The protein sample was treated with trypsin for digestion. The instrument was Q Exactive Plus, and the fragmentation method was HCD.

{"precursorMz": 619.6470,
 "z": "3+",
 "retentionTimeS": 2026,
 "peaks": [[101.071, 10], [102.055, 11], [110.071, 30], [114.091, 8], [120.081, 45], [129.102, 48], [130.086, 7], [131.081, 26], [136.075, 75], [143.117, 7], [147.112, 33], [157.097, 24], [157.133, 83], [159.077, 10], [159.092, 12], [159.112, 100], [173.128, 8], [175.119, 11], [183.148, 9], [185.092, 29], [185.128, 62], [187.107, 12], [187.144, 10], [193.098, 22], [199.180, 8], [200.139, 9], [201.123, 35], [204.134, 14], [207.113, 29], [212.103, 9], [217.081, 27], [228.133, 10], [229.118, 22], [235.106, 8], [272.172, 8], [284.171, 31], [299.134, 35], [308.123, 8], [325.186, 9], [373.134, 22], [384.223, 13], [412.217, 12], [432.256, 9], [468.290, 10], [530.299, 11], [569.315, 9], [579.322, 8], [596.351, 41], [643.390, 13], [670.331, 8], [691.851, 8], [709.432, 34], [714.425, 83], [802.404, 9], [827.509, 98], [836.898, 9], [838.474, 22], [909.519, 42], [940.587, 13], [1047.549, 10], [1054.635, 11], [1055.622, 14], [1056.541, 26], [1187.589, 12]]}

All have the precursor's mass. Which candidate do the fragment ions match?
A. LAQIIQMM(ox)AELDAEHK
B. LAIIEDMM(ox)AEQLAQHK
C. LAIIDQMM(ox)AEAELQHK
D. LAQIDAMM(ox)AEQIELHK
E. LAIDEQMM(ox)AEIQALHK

E, sequence LAIDEQMM(ox)AEIQALHK.

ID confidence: 0.95
Assigned peaks: y1 at 147.112, y2 at 284.171, y4 at 468.290, y5 at 596.351, y6 at 709.432, y7 at 838.474, y8 at 909.519, y9 at 1056.541, y10 at 1187.589, y14++ at 836.898, b2 at 185.128, b6 at 670.331, y1-H2O at 129.102, y1-NH3 at 130.086, y5-NH3 at 579.322, a2 at 157.133, internal DEQ at 373.134, immonium Q at 101.071, immonium E at 102.055, immonium H at 110.071